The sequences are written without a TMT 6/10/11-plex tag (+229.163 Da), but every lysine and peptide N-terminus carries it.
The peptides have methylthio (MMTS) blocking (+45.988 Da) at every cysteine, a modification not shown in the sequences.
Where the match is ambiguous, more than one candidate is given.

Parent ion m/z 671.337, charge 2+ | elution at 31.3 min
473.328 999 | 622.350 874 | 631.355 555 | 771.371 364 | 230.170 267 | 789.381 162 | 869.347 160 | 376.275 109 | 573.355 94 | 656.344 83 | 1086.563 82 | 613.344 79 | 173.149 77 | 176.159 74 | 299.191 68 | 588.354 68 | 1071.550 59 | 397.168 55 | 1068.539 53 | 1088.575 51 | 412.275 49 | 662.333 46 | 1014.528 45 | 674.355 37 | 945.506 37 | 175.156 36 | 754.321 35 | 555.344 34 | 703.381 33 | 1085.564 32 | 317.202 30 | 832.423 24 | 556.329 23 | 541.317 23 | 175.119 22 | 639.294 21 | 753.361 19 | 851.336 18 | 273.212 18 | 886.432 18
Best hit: S(+79.97)LEDDPK, 99%
Mods: phosphorylation on S1
Calculated mass: 1340.6631 Da
Explained intensity: 66%
Bonds covered: 6 of 6
Protein match: Nebulin (Neb, A0A571BF58)
Residues the ladder does not order: none
Matched peaks: 230.170 (cleaved tag) | 376.275 (y1) | 397.168 (b1) | 412.275 (b2-H3PO4) | 473.328 (y2) | 541.317 (b3-H3PO4) | 588.354 (y3) | 622.350 (precursor-H3PO4++) | 639.294 (b3) | 656.344 (b4-H3PO4) | 662.333 (precursor-H2O++) | 703.381 (y4) | 754.321 (b4) | 771.371 (b5-H3PO4) | 832.423 (y5) | 851.336 (b5-H2O) | 869.347 (b5) | 945.506 (y6)

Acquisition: Sample from Mus musculus. Sample conditions: strain: C57BL/6J; material: quadriceps muscle; extract: TiO2 phosphopeptide enrichment (acetyl-lysine flow-through); sex: female; mixed groups: young, aged, aged + Corylin, pooled reference. Proteins were subjected to digestion with trypsin. For these measurements the instrument was Orbitrap Fusion Lumos.